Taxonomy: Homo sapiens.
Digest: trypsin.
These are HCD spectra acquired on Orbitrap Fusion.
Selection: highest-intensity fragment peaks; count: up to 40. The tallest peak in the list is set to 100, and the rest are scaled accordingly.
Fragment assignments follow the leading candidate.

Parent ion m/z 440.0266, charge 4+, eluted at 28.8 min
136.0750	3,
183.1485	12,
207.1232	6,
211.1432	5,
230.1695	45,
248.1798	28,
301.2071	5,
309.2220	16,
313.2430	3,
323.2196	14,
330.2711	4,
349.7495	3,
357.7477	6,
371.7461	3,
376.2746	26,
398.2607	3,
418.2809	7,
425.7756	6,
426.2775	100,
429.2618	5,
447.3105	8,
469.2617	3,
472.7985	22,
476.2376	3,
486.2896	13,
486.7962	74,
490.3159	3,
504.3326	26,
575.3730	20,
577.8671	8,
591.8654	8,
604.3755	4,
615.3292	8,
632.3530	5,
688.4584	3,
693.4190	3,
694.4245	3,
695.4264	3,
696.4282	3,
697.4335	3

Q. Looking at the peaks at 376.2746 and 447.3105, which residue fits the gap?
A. For a gap of 71.0359, the match is alanine (A), with residue mass 71.0371.

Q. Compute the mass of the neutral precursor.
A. Neutral mass = 4 × (m/z − 1.00728) = 1756.077 Da.

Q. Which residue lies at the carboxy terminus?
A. Lysine [K].

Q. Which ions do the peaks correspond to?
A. b5(2+) = 486.80, whole tag = 230.17, y3 = 504.33, y1 = 376.27, y4 = 575.37, b3 = 486.29, b4 = 615.33, b7(2+) = 591.87, y2 = 447.31, b2 = 429.26, b1 = 301.21, b3-NH3 = 469.26, y5 = 688.46

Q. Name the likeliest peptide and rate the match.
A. (tmt)-AQGEK(tmt)PLAGAK(tmt) - 99%

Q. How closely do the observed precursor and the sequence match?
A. By calculation the m/z is 440.0277, which means an error of -2.4 ppm.

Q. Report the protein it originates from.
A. S-adenosylhomocysteine hydrolase-like protein 1 (AHCYL1, O43865), residues 137 to 147; number of other genes with the same peptide: 1.

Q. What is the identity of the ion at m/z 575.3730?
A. m/z 575.3730 is due to y4, that is, the last 4 residues (AGAK), charge 1+.